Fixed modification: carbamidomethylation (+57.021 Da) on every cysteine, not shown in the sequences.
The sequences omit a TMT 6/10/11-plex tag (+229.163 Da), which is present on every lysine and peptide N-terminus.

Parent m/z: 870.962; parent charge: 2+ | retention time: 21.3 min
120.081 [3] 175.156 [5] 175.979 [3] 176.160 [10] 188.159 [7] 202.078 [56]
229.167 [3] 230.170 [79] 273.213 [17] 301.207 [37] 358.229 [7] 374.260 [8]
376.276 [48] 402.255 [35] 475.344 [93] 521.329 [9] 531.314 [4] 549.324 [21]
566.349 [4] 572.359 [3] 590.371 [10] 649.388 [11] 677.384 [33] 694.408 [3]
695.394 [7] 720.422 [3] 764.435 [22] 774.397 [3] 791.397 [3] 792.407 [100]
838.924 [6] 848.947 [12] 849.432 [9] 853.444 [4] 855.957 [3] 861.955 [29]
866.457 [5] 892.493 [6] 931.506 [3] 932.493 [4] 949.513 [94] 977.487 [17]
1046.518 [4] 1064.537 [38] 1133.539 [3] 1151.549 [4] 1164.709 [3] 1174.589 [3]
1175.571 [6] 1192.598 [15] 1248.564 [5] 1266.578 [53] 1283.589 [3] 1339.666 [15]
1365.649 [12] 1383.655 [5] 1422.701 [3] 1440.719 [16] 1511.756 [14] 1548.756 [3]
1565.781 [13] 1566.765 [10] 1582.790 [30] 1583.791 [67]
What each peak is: y1 at 376.28; y2 at 475.34; y3 at 590.37; y5 at 764.44; y6 at 892.49; y7 at 949.51; y9 at 1192.60; y10 at 1339.67; y11 at 1440.72; b1 at 301.21; b2 at 402.26; b3 at 549.32; b4 at 677.38; b5 at 792.41; b6 at 849.43; b7 at 977.49; b9 at 1151.55; b10 at 1266.58; b11 at 1365.65; y3-H2O at 572.36; y7-H2O at 931.51; y7-NH3 at 932.49; y9-H2O at 1174.59; y9-NH3 at 1175.57; y11-H2O at 1422.70; b3-H2O at 531.31; b5-H2O at 774.40; b8-H2O at 1046.52; b9-H2O at 1133.54; b10-H2O at 1248.56; a1 at 273.21; a2 at 374.26; a3 at 521.33; a4 at 649.39; precursor-H2O²⁺ at 861.96; imm F at 120.08; tag ion at 230.17
Best match: ATFQN[Deamidated]GQSSDVK 99%
Mods: deamidation on N5; Intensity explained: 72%; Cleavages seen: 10 of 11; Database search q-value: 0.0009; Measured neutral mass: 1739.909 Da; Stretches of unproven order: none

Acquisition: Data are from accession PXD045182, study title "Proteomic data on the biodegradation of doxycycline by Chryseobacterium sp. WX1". Sample organism: Chryseobacterium sp. P567. Sample details: strain: WX1; material: cells; time: 24 h; medium: doxycycline degradation medium. Proteins were cut into peptides with trypsin. Note that the data were acquired on Orbitrap Exploris 480 with HCD fragmentation.